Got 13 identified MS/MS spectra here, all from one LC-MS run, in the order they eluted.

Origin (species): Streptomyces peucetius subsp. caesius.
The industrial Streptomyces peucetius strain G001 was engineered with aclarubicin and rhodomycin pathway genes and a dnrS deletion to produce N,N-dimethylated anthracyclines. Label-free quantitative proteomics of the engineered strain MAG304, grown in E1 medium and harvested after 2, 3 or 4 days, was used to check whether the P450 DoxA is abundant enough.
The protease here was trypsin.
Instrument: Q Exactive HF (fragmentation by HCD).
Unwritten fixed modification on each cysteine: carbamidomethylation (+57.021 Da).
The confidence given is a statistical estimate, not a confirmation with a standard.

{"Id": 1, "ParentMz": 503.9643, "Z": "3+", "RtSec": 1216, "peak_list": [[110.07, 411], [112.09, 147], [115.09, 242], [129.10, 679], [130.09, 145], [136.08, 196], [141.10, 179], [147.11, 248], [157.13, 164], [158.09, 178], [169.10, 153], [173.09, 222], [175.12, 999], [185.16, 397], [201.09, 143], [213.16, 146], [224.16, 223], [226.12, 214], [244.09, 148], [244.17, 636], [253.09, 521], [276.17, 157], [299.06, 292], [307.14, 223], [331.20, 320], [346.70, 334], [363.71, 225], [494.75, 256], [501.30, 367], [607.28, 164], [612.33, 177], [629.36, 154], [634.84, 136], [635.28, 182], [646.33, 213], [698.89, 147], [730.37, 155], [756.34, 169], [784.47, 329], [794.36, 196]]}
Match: IKRVETGPQAVSPK
Estimated confidence: 99%
Intensity explained: 35%
Backbone bonds with an ion: 8 of 13
Residues the ladder does not order: R3-G7, A10-V11
Assignments: 129.10 y1-H2O+, 244.17 y2+, 501.30 y5+, 784.47 b7+, 331.20 y3+, 147.11 y1+, 363.71 y7++, 612.33 y6-NH3+, 629.36 y6+, 112.09 Imm-R-NH3, 698.89 y13++, 130.09 y1-NH3+, 634.84 y12++

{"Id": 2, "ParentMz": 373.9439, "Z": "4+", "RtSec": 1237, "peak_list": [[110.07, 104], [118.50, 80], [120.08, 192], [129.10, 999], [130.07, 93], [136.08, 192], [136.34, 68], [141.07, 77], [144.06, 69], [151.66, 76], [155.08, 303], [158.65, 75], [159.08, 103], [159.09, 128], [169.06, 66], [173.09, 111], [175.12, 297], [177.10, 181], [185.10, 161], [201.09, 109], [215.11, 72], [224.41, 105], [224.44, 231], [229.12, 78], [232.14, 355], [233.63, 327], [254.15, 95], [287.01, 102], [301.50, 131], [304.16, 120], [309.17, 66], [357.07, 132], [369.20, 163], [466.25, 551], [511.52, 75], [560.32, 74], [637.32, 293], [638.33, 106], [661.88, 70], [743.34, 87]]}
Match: EAVKLDAEGNPHGR
Estimated confidence: 90%
Intensity explained: 39%
Backbone bonds with an ion: 6 of 13
Residues the ladder does not order: E1-A2, V3-E8, G9-N10
Assignments: 466.25 y4+, 232.14 y2+, 233.63 y4++, 175.12 y1+, 637.32 y6+, 369.20 y3+, 185.10 y3++, 173.09 a2+, 201.09 b2+, 638.33 y12-NH3++, 110.07 Imm-H, 215.11 y2-NH3+

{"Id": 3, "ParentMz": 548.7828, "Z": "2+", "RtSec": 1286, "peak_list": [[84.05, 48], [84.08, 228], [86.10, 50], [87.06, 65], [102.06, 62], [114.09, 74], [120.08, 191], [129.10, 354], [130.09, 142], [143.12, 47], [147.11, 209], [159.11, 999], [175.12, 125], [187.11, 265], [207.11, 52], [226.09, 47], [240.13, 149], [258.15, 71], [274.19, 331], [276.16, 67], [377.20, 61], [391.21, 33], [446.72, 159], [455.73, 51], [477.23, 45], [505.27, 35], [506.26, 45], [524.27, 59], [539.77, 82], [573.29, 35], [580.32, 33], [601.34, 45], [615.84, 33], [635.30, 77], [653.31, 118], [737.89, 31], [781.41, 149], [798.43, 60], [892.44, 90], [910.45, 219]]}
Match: SVEKEFTEK
Estimated confidence: 99%
Intensity explained: 76%
Backbone bonds with an ion: 8 of 8
Protein's organism: Streptomyces peucetius
Residues the ladder does not order: none
Assignments: 159.11 a2+, 129.10 y1-H2O+, 187.11 b2+, 84.08 Imm-K-NH3, 910.45 y7+, 147.11 y1+, 120.08 Imm-F, 446.72 y7-H2O++, 781.41 y6+, 130.09 y1-NH3+, 653.31 y5+, 892.44 y7-H2O+, 539.77 prec-H2O++, 635.30 y5-H2O+, 258.15 y2-H2O+, 276.16 y2+, 102.06 Imm-E, 377.20 y3+, 524.27 y4+, 455.73 y7++, 84.05 Imm-E-H2O, 506.26 y4-H2O+, 505.27 y8++, 391.21 y6++

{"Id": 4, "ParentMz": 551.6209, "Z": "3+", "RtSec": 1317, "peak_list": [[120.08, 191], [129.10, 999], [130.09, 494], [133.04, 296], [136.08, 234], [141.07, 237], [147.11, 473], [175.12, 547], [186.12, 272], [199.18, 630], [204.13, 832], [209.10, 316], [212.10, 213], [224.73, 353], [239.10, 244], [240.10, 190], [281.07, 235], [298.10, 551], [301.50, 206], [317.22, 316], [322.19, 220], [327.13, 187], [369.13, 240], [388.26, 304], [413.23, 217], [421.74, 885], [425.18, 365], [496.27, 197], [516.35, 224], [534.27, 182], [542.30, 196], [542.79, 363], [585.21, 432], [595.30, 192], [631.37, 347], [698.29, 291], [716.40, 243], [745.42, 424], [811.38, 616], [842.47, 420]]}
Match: ILCHATDPNDKAIGK
Estimated confidence: 99%
Intensity explained: 68%
Backbone bonds with an ion: 9 of 14
Protein's organism: Streptomyces peucetius
Residues the ladder does not order: I1-A5, T6-D7
Assignments: 129.10 y1-H2O+, 421.74 y8++, 204.13 y2+, 199.18 a2+, 811.38 b7+, 298.10 internal-CH, 130.09 y1-NH3+, 147.11 y1+, 745.42 y7+, 842.47 y8+, 425.18 internal-HATD, 631.37 y6+, 209.10 internal-HA, 317.22 y3+, 388.26 y4+, 133.04 Imm-C(cam), 186.12 y2-H2O+, 369.13 internal-CHA, 516.35 y5+, 413.23 y8-NH3++, 212.10 internal-PN, 595.30 b5+, 327.13 internal-DPN

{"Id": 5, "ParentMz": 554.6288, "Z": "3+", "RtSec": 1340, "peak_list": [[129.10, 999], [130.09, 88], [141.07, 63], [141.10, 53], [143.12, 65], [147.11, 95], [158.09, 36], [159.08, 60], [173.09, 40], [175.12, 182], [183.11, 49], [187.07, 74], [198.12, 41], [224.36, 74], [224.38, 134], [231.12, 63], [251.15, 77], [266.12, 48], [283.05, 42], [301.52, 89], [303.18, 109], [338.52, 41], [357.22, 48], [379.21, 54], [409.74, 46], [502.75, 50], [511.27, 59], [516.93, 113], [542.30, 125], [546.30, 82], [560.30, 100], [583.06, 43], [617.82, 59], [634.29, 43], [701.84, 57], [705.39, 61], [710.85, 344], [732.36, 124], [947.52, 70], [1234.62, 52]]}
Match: LKGEDTAEIRTATEK
Estimated confidence: 99%
Intensity explained: 53%
Backbone bonds with an ion: 8 of 14
Residues the ladder does not order: G3-E4, T6-A7, R10-E14
Assignments: 129.10 y1-H2O+, 710.85 y13++, 516.93 y14+++, 560.30 y10++, 147.11 y1+, 130.09 y1-NH3+, 947.52 y8+, 705.39 y6+, 617.82 y11++, 701.84 y13-H2O++, 141.10 b3-H2O++, 1234.62 y11+, 409.74 y7++

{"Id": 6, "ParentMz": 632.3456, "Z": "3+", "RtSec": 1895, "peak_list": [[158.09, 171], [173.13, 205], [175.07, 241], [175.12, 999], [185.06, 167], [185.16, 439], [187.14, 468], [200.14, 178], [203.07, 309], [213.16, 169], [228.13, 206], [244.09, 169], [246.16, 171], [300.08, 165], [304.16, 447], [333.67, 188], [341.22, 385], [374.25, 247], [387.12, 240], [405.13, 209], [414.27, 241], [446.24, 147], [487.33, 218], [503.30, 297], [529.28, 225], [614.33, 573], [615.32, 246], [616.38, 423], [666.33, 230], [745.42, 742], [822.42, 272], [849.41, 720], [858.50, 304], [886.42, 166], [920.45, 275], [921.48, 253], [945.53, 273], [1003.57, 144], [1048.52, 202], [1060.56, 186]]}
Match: LVQVKDGAVVGVHM(+15.99)VGDR
Estimated confidence: 90%
Intensity explained: 30%
Backbone bonds with an ion: 5 of 17
Protein's organism: Streptomyces peucetius
Residues the ladder does not order: L1-V2, V4-V10, G11-M14, V15-D17
Assignments: 175.12 y1+, 185.16 a2+, 341.22 b3+, 822.42 y8-CH4SO+, 666.33 y6-CH4SO+, 529.28 y5-CH4SO+, 228.13 internal-GAV, 158.09 y1-NH3+, 244.09 internal-DGA, 213.16 b2+, 886.42 y8+, 446.24 y4+

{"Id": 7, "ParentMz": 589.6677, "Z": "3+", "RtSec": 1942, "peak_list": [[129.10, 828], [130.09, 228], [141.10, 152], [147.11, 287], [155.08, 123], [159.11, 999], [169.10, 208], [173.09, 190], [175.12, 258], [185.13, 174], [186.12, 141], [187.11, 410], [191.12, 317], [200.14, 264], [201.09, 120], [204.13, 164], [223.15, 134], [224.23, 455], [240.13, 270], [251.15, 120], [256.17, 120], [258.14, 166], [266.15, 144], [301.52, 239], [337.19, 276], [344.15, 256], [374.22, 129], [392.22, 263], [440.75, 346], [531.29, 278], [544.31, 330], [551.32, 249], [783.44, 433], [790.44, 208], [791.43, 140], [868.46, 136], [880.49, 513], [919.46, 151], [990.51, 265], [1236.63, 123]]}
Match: IAATPPPPAAPPAAPAATGK
Estimated confidence: 90%
Intensity explained: 51%
Backbone bonds with an ion: 8 of 19
Residues the ladder does not order: I1-A2, T4-P6, P7-A10, P12-A14, P15-T18
Assignments: 129.10 y1-H2O+, 880.49 y10+, 783.44 y9+, 187.11 y2-NH3+, 440.75 y10++, 544.31 y6+, 147.11 y1+, 531.29 internal-PPPPAA, 337.19 internal-PPAA, 240.13 internal-PAA, 392.22 y9++, 551.32 b6+, 130.09 y1-NH3+, 185.13 b2+, 204.13 y2+, 266.15 internal-PPA, 186.12 y2-H2O+, 256.17 b3+

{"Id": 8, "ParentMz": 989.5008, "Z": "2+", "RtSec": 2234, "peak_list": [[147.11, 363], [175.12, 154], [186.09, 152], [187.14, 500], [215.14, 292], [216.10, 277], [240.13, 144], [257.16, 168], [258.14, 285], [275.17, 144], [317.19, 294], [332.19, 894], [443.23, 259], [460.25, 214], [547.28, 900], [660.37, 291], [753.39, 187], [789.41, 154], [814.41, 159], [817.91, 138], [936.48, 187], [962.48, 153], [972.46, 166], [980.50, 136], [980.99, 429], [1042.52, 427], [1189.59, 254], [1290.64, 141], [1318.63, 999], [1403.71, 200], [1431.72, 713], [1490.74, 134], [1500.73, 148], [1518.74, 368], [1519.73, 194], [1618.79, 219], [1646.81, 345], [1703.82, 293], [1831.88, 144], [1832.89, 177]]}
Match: TLEEGQRVEFEISQGQK
Estimated confidence: 99%
Intensity explained: 89%
Backbone bonds with an ion: 12 of 16
Protein's organism: Streptomyces peucetius
Residues the ladder does not order: T1-L2, G5-R7, V8-E9
Assignments: 1318.63 b11+, 547.28 y5+, 332.19 y3+, 1431.72 b12+, 187.14 a2+, 980.99 prec-NH3++, 1042.52 b9+, 1518.74 b13+, 147.11 y1+, 1646.81 b14+, 1703.82 b15+, 215.14 b2+, 660.37 y6+, 258.14 y2-NH3+, 216.10 internal-SQ, 443.23 y4-NH3+, 1189.59 b10+, 460.25 y4+, 1403.71 a12+, 753.39 y13++, 936.48 y8+, 1832.89 b16+ M+1, 257.16 y2-H2O+, 814.41 b7+, 789.41 y7+, 186.09 internal-GQ, 1500.73 b13-H2O+, 275.17 y2+, 1831.88 b16+, 1290.64 a11+, 817.91 y14++, 980.50 prec-H2O++, 1490.74 a13+

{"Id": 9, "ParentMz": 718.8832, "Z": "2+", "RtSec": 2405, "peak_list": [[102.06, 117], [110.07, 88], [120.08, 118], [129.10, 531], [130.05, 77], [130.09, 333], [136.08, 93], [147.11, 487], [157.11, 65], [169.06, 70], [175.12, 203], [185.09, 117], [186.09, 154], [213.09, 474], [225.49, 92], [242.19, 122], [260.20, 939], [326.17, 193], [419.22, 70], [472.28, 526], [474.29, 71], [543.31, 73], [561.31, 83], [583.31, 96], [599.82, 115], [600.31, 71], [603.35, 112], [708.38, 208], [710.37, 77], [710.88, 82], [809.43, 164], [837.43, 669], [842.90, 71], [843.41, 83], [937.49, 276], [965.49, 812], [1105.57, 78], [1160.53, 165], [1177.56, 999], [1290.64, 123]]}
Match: RVFASFEQPDLK
Estimated confidence: 99%
Intensity explained: 84%
Backbone bonds with an ion: 7 of 11
Protein's organism: Streptomyces peucetius
Residues the ladder does not order: R1-A4, P9-D10
Assignments: 1177.56 b10+, 260.20 y2+, 965.49 b8+, 837.43 b7+, 129.10 y1-H2O+, 472.28 y4+, 147.11 y1+, 213.09 internal-PD, 130.09 y1-NH3+, 937.49 a8+, 708.38 b6+, 326.17 internal-PDL, 1160.53 b10-NH3+, 809.43 a7+, 242.19 y2-H2O+, 120.08 Imm-F, 102.06 Imm-E, 185.09 internal-PD-CO, 583.31 y5-NH3+, 561.31 b5+, 710.88 prec-NH3++ M+1, 710.37 prec-NH3++, 543.31 b5-H2O+, 474.29 b4+, 419.22 b7++

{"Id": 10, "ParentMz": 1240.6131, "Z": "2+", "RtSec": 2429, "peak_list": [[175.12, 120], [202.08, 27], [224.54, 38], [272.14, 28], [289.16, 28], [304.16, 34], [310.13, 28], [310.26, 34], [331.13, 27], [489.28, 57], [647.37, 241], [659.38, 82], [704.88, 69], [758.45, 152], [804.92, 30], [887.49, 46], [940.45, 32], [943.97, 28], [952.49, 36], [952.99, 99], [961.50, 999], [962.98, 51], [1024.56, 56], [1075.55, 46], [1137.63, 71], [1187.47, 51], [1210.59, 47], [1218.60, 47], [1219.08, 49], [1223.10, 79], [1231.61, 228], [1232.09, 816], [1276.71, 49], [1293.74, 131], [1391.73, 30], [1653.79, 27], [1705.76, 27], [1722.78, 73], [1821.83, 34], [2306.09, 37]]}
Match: NSELDGQQAEDRLHEVGITVNR
Estimated confidence: 99%
Intensity explained: 88%
Backbone bonds with an ion: 14 of 21
Protein's organism: Streptomyces peucetius
Residues the ladder does not order: N1-S2, L4-D5, G6-Q8, A9-E10, G17-I18, T19-V20
Assignments: 961.50 y17++, 1232.09 prec-NH3++, 647.37 y11++, 1231.61 prec-H2O++, 758.45 y7+, 1293.74 y11+, 175.12 y1+, 952.99 y17-NH3++, 659.38 y6+, 1722.78 b15+, 1137.63 y10+, 704.88 y12++, 489.28 y4+, 1024.56 y9+, 1187.47 b11+, 1276.71 y11-NH3+, 1075.55 y19++, 887.49 y8+, 2306.09 b21+, 952.49 y17-H2O++, 1821.83 b16+, 804.92 y14++, 1391.73 y12-NH3+, 289.16 y2+, 272.14 y2-NH3+, 1705.76 b15-NH3+, 202.08 b2+, 331.13 b3+

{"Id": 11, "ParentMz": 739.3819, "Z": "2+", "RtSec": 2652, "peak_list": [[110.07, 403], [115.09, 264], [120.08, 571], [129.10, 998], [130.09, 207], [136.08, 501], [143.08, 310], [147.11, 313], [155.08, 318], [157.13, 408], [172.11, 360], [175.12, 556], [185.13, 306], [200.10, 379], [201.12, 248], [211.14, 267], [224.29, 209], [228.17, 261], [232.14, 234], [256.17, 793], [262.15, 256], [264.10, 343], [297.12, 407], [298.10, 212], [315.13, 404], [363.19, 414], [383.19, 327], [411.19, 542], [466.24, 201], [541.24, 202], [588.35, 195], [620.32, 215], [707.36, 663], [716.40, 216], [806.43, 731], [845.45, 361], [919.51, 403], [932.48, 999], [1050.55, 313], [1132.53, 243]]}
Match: QADLMIVSGTVTDK
Estimated confidence: 99%
Intensity explained: 43%
Backbone bonds with an ion: 9 of 13
Protein's organism: Streptomyces peucetius
Residues the ladder does not order: Q1-A2, G9-V11, T12-D13
Assignments: 129.10 y1-H2O+, 806.43 y8+, 707.36 y7+, 411.19 b4-NH3+, 363.19 y3+, 297.12 b3-H2O+, 315.13 b3+, 919.51 y9+, 200.10 b2+, 172.11 a2+, 1050.55 y10+, 147.11 y1+, 620.32 y6+, 298.10 b3-NH3+, 130.09 y1-NH3+, 541.24 b5-H2O+

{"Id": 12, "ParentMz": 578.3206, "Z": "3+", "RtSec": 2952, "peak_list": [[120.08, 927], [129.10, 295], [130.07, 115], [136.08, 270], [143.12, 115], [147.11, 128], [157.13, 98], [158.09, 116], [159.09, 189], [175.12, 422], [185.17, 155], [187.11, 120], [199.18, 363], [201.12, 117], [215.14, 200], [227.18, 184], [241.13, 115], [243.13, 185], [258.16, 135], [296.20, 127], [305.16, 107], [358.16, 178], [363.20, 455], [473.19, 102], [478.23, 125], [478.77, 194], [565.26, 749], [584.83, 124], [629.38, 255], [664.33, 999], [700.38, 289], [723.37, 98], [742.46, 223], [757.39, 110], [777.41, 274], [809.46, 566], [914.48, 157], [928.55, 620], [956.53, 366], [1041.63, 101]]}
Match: ALRLPSGNFLVSDSTR
Estimated confidence: 90%
Intensity explained: 52%
Backbone bonds with an ion: 7 of 15
Protein's organism: Streptomyces peucetius
Residues the ladder does not order: A1-N8, S14-T15
Assignments: 664.33 y6+, 120.08 Imm-F, 565.26 y5+, 809.46 b8+, 363.20 y3+, 175.12 y1+, 956.53 b9+, 777.41 y7+, 478.77 b9++, 478.23 y4+, 187.11 internal-VS, 158.09 y1-NH3+, 157.13 a2+

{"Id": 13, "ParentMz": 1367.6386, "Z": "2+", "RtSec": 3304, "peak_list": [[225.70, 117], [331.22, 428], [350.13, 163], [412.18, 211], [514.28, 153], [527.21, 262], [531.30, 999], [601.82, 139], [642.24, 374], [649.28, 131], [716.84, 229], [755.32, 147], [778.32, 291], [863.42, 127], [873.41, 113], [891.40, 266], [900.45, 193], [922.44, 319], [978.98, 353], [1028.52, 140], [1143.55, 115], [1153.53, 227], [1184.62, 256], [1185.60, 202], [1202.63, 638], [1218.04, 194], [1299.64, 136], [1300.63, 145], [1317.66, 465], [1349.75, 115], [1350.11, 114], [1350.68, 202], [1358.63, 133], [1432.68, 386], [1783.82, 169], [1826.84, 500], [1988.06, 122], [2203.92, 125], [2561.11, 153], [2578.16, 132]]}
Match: GIEEGYELPAGADDDVWALSDAERR
Estimated confidence: 90%
Intensity explained: 78%
Backbone bonds with an ion: 10 of 24
Protein's organism: Streptomyces peucetius
Residues the ladder does not order: G1-E3, G5-Y6, P9-D13, V16-D21, A22-E23
Assignments: 531.30 y4+, 1202.63 y10+, 1826.84 y17-NH3+, 1317.66 y11+, 331.22 y2+, 1432.68 y12+, 978.98 y18++, 922.44 y17++, 778.32 b7+, 891.40 b8+, 527.21 internal-PAGADD, 1184.62 y10-H2O+, 716.84 y12++, 1153.53 y21++, 412.18 internal-PAGAD, 1185.60 y10-NH3+, 1218.04 y22++, 900.45 y8-NH3+, 350.13 internal-EGY, 514.28 y4-NH3+, 1300.63 y11-NH3+, 1299.64 y11-H2O+, 1358.63 prec-H2O++, 649.28 b6+, 863.42 a8+, 873.41 b8-H2O+